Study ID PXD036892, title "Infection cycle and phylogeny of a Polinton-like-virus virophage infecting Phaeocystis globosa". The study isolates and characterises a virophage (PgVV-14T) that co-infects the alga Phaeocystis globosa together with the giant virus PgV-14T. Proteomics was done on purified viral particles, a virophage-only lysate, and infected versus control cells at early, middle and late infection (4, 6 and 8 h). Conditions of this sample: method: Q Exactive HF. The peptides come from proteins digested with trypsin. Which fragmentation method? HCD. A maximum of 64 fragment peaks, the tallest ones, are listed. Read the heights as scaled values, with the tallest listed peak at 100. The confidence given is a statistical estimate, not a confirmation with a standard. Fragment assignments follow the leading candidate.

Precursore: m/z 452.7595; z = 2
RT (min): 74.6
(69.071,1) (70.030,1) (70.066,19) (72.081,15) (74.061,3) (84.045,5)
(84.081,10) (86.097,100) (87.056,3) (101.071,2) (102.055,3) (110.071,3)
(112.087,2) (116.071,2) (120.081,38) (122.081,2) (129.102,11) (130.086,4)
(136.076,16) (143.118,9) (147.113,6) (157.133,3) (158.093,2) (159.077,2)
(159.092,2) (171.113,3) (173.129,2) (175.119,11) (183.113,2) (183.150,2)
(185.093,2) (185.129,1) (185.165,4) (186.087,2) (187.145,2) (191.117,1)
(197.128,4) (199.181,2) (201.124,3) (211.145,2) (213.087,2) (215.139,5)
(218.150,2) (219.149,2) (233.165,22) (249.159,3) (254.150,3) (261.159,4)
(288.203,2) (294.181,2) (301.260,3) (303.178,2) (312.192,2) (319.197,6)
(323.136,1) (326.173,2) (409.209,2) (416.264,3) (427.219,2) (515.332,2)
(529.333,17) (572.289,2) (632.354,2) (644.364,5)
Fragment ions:
ion	m/z
y1 +K	147.11
y2 +A	218.15
y3 +T	319.20
y5 +PL	529.33
y6 +D	644.36
b2 +LF	261.16
y1-H2O	129.10
y1-NH3	130.09
y2-NH3	201.12
a2	233.17
int PL-CO	183.15
int DP-CO	185.09
int LT-CO	187.15
int LT-H2O	197.13
int PL	211.15
int DP	213.09
int LT	215.14
int PLT-H2O	294.18
int PLT	312.19
int DPL	326.17
int DPLT	427.22
P immonium	70.07
T immonium	74.06
K-NH3 immonium	84.08
L/I immonium	86.10
F immonium	120.08
Rank 1: LFDPLTAK
ID confidence: 98%
Share of listed intensity explained: 69%; Backbone bonds with an ion: 5 of 7; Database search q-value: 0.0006